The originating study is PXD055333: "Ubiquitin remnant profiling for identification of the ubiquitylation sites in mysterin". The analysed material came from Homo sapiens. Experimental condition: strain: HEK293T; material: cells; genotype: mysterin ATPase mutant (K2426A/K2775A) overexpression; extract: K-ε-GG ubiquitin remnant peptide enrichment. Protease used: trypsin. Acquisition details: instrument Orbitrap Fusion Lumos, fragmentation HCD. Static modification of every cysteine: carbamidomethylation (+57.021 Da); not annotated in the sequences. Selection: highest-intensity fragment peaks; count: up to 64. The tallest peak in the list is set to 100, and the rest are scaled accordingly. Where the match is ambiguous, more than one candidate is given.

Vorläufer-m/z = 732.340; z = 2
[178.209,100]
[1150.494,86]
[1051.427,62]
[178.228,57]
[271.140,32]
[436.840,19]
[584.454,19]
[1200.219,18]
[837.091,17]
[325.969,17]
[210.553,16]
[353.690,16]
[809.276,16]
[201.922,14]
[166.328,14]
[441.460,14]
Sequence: AK[GG]VELQCECGR [60%] or something else [40%]
Peak identities: 1051.427 -> y8, 1150.494 -> y9